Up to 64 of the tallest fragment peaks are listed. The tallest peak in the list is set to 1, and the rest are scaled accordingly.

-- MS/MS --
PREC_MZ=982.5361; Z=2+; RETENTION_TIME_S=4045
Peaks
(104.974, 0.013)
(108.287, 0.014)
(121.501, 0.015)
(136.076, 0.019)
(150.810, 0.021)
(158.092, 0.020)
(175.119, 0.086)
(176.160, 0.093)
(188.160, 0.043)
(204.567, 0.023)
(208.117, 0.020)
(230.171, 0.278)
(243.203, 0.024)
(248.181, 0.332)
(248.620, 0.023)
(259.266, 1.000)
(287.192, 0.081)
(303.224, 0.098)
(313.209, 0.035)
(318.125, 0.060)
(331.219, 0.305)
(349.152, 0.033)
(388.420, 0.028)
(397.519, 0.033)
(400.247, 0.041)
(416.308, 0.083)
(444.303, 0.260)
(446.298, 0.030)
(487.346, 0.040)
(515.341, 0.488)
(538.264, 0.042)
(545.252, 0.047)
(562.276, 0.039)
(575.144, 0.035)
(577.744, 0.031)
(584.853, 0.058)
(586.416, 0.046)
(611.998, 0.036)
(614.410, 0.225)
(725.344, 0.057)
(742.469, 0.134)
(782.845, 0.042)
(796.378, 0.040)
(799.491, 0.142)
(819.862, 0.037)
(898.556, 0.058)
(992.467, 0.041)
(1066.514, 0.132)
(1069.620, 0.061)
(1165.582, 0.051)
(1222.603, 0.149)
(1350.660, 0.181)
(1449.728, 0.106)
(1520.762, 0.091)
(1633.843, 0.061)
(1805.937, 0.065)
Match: [+229.1629]-TIAVQGVGNVAYNLC[+57.0215]R 99%
Modifications: a TMT 6/10/11-plex tag on the N-terminus and carbamidomethylation on C15
Chemical formula: C82[13C]4H143N24[15N]O25S
Theoretical neutral mass: 1963.0512 Da
Share of listed intensity explained: 61%
Backbone bonds with an ion: 12 of 15
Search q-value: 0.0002
Protein match: Leucine dehydrogenase (yqiT, P54531)
Stretches of unproven order: G8-N9, N13-C15
Marked peaks: imm. Y (136.076); y1-NH3 (158.092); y1 (175.119); intact tag (230.171); a1 (303.224); y2-NH3 (318.125); b1 (331.219); int. AYN (349.152); a2 (416.308); b2 (444.303); a3 (487.346); b3 (515.341); y4-NH3 (545.252); y4 (562.276); a4 (586.416); b4 (614.410); y5 (725.344); b5 (742.469); y6 (796.378); b6 (799.491); b7 (898.556); y8-NH3 (992.467); y9 (1066.514); b9 (1069.620); y10 (1165.582); y11 (1222.603); y12 (1350.660); y13 (1449.728); y14 (1520.762); y15 (1633.843)

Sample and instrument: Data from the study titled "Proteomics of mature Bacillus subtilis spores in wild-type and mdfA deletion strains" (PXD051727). Sample source (organism): Bacillus subtilis PY79. Conditions of this sample: strain: PY79; material: mature spores; extract: high pH reversed-phase peptide fraction; fraction: 7. The digest was prepared with trypsin. Data were collected on Orbitrap Fusion.